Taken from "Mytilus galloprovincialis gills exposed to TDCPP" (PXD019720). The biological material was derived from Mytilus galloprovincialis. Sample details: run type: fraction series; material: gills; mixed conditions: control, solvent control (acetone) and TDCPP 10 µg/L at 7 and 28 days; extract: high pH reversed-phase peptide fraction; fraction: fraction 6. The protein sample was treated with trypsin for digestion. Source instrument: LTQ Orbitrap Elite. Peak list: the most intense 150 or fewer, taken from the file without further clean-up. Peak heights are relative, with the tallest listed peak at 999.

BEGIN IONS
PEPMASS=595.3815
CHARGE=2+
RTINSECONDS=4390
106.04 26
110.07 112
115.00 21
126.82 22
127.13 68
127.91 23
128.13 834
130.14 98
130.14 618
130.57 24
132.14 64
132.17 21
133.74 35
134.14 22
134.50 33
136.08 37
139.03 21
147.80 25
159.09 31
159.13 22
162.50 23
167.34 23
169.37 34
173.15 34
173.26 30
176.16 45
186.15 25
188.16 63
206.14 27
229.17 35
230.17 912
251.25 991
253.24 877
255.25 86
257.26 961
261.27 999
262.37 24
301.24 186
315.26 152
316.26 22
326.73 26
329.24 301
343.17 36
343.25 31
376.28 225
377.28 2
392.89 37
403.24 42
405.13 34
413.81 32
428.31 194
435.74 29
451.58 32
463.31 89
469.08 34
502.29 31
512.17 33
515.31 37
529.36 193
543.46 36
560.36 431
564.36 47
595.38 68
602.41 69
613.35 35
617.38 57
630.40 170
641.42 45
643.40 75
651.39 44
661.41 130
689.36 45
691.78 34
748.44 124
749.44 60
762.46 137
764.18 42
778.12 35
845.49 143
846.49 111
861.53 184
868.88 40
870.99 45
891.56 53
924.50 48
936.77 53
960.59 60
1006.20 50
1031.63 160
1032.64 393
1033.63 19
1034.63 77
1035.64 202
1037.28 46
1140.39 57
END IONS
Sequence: [TMT6plex]-VVTTPSK[TMT6plex]
Match probability: 99%
Modified residues: a TMT 6/10/11-plex tag on the N-terminus and a TMT 6/10/11-plex tag on K7
Formula: C48[13C]8H98N10[15N]2O15
Calculated mass: 1188.7484 Da
Backbone bonds with an ion: 6 of 6
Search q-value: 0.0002
Source protein: CCR4-NOT transcription complex subunit 3 (A0A126Q9B1)
Residues: 322-328
Precursor neutral mass: 1188.748 Da
What each peak is: 376.28 (y1); 463.31 (y2); 560.36 (y3); 661.41 (y4); 762.46 (y5); 861.53 (y6); 329.24 (b1); 428.31 (b2); 529.36 (b3); 630.40 (b4); 643.40 (y4-18); 301.24 (a1); 602.41 (a4); 595.38 (precursor^2+); 230.17 (intact tag); 127.13 (reporter ion); 128.13 (reporter ion); 130.14 (reporter ion); 130.14 (reporter ion); 377.28 (y1 13C)